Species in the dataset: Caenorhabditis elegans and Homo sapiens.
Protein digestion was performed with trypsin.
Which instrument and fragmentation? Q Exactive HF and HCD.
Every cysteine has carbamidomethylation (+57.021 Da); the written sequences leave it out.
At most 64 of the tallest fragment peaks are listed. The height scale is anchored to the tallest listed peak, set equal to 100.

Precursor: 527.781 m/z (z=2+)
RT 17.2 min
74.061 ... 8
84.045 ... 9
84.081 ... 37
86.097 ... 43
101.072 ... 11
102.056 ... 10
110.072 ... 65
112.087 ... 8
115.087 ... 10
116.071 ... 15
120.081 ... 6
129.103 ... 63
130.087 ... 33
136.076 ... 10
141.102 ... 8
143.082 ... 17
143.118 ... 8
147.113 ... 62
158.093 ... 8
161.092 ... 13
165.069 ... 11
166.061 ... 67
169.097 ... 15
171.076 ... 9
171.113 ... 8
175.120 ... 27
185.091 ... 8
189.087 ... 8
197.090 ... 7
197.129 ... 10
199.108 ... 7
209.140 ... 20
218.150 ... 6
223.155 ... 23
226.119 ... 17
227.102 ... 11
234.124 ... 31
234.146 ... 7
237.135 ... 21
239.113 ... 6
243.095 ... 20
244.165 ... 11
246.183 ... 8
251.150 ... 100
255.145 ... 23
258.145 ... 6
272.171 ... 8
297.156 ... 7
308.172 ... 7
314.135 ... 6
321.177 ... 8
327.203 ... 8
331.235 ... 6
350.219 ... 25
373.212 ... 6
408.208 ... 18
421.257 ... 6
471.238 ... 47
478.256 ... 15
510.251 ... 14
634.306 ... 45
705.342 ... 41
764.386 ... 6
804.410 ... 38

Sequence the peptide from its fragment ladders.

Precursor at m/z 527.781 and 2+, hence neutral mass 1053.547 Da.

y series, read from the C-terminus, starting from water plus a proton (19.018):
y1 147.113: +128.095 = K
y2 234.146: +87.033 = S
y3 321.177: +87.031 = S
y4 408.208: +87.031 = S
y6 634.306: +226.098 = perhaps E + P (order unknown)
y7 705.342: +71.036 = A
y8 804.410: +99.068 = V
From the last y ion up to MH+: 250.14 = perhaps H + L/I (order unknown)

Starting from a proton (1.007), the b series reads from the N-terminus:
b2 251.150: +250.143 = perhaps H + L/I (order unknown)
b3 350.219: +99.069 = V
b4 421.257: +71.038 = A

That gives {250.143}VA{226.098}SSSK; these steps do not settle the rest.

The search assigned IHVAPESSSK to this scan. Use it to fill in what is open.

250.143 Da is IH, whose residues add up to 250.143.
226.098 Da is PE, whose residues add up to 226.095.
Total: 1053.545 Da calculated, 1053.547 Da from the precursor.

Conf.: 99%
Annotation:
251.150 → b2
110.072 → Imm-H
129.103 → y1-H2O
147.113 → y1
471.238 → y9 2+
634.306 → y6
86.097 → Imm-L/I
705.342 → y7
804.410 → y8
84.081 → Imm-K-NH3
130.087 → y1-NH3
350.219 → b3
223.155 → a2
237.135 → internal HV
209.140 → internal HV-CO
408.208 → y4
169.097 → internal AP
227.102 → internal PE
102.056 → Imm-E
84.045 → Imm-E-H2O
143.118 → internal VA-CO
141.102 → internal AP-CO
171.113 → internal VA
321.177 → y3
199.108 → internal PE-CO
234.146 → y2
308.172 → internal HVA
421.257 → b4
314.135 → internal PES